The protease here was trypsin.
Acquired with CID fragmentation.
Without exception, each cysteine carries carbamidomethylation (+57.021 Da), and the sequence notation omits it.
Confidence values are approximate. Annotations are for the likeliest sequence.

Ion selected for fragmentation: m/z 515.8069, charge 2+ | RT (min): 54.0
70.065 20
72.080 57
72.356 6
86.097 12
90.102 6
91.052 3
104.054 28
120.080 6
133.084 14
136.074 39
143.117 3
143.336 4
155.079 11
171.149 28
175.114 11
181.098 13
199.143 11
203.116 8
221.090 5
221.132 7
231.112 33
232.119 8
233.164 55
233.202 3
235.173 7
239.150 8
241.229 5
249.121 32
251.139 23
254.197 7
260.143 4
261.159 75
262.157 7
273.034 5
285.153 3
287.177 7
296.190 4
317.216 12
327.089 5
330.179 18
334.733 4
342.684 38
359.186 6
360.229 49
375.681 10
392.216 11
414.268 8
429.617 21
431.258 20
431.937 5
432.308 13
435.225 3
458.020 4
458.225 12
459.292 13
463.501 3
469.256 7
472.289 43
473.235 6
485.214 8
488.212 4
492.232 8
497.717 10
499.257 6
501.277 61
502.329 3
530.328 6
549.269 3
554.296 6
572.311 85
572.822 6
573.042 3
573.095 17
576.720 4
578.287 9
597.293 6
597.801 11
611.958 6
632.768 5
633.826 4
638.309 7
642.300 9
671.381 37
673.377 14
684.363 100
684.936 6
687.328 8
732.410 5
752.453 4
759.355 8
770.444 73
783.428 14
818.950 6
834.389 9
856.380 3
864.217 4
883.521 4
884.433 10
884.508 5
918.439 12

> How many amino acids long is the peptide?
10 residues long.

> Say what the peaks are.
y1+ = 175.11 | y5+ = 501.28 | y5++ = 251.14 | y6+ = 572.31 | y7+ = 671.38 | y8+ = 770.44 | y9+ = 883.52 | b2+ = 261.16 | b3+ = 360.23 | b4+ = 459.29 | b5+ = 530.33 | y6-H2O+ = 554.30 | y8-H2O+ = 752.45 | a2+ = 233.16 | imm. P = 70.07 | imm. V = 72.08 | imm. L/I = 86.10 | imm. F = 120.08

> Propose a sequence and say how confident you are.
#1 FLVVAPASAR (0.99)

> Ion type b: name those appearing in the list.
b2, b3, b4 and b5.